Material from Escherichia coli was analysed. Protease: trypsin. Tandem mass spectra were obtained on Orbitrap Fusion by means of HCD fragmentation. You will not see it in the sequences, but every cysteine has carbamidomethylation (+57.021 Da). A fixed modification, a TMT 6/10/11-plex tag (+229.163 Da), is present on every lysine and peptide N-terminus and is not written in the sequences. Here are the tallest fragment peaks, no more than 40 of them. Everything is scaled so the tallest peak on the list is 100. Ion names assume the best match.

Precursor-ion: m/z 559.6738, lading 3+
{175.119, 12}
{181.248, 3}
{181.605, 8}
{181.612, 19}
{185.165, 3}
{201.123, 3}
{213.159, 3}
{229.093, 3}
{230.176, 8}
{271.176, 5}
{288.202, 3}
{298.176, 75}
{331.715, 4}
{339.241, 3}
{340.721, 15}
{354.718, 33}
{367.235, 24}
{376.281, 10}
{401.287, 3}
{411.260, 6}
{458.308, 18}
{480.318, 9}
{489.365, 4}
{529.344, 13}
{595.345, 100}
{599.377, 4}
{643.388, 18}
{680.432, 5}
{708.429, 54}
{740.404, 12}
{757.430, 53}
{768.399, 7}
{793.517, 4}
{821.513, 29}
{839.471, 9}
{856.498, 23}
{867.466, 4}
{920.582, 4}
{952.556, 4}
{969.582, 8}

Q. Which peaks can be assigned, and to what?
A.
  175.119 y1+ +R
  288.202 y2+ +I
  401.287 y3+ +L
  458.308 y4+ +G
  529.344 y5+ +A
  643.388 y6+ +N
  757.430 y7+ +N
  856.498 y8+ +V
  969.582 y9+ +L
  367.235 b1+ +H
  480.318 b2+ +I
  595.345 b3+ +D
  298.176 b3++
  708.429 b4+ +I
  354.718 b4++
  821.513 b5+ +L
  411.260 b5++
  920.582 b6+ +V
  271.176 y2-NH3+
  740.404 y7-NH3+
  839.471 y8-NH3+
  952.556 y9-NH3+
  339.241 a1+
  680.432 a4+
  793.517 a5+
  185.165 int. LV-CO
  213.159 int. LV
  229.093 int. NN

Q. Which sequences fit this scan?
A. HIDILVNNAGLIR
Confidence in the match: 99%
Alternatives: n/a

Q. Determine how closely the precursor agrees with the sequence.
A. The calculated m/z comes out at 559.6718, for an error of +3.5 ppm.

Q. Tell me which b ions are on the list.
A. b1, b2, b3, b4, b5 and b6.

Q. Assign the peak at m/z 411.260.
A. m/z 411.260 is b5++: the first 5 residues (HIDIL), charge 2+.